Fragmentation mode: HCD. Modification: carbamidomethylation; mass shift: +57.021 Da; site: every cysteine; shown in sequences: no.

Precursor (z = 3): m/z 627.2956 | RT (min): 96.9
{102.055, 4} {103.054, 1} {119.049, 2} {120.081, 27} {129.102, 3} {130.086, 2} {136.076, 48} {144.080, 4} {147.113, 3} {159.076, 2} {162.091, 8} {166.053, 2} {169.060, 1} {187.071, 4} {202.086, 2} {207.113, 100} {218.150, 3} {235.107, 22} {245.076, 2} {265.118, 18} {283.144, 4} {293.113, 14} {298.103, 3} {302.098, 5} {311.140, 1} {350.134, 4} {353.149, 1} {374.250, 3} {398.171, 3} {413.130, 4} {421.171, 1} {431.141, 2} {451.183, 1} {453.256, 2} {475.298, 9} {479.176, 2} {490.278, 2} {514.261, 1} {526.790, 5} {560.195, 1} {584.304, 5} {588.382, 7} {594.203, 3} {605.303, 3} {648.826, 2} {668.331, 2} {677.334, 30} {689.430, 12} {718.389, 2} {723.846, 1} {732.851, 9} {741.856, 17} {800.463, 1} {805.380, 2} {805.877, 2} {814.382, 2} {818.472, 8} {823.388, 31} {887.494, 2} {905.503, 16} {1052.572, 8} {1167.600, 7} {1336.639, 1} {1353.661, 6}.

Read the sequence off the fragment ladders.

The precursor at m/z 627.2956, charge 3+, has a neutral mass of 1878.865 Da.

Series: y; read from: C-terminus; start: water plus a proton (19.018):
y1 147.113: +128.095 = K
y2 218.150: +71.037 = A
y3 374.250: +156.100 = R
y4 475.298: +101.048 = T
y5 588.382: +113.084 = L/I
y6 689.430: +101.048 = T
y7 818.472: +129.042 = E
y8 905.503: +87.031 = S
y9 1052.572: +147.069 = F
y10 1167.600: +115.028 = D
y 1353.661: +186.061 = a gap that fits W, or A + D, or E + G (order open)
From the last y ion to the whole peptide (MH+): 526.21 = residues left unassigned

b ions, from the N-terminus, starting at a proton (1.007):
b2 235.107: +234.100 = a gap that fits A + Y, or F + S, or H + P (order open)
b3 398.171: +163.064 = Y

From b 398.171, y 1353.661 and the neutral mass: 129.05 = E

From these steps alone: <gap 234.100>YE<gap 186.061>DFSETLTRAK. L stands for leucine or isoleucine, which have the same mass.

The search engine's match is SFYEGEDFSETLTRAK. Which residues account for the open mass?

- SF: calculated 234.100, observed 234.100
- GE: calculated 186.064, observed 186.061
Whole peptide: calculated 1878.864 Da, measured 1878.865.

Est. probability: 0.99
Fragment matches: a2 207.113; imm Y 136.076; y14^2+ 823.388; y12^2+ 677.334; imm F 120.081; b2 235.107; int. YE-28 265.118; y13^2+ 741.856; y8 905.503; int. YE 293.113; y6 689.430; y13-18^2+ 732.851; y4 475.298; y9 1052.572; y7 818.472; y10 1167.600; y5 588.382; y12 1353.661; int. GED 302.098; y9^2+ 526.790; y10^2+ 584.304; int. FY-28 283.144; int. EG 187.071; int. YEG 350.134; imm E 102.055; b3 398.171; y3 374.250; y1 147.113; y1-18 129.102; y2 218.150; y12-18^2+ 668.331; y14-18^2+ 814.382; y11^2+ 648.826; y8-18 887.494; int. EGED 431.141; y1-17 130.086; int. YEGE 479.176; y8^2+ 453.256; int. EG-28 159.076; int. ED 245.076; int. EG-18 169.060; y12-17 1336.639; int. FY 311.140; y7-18 800.463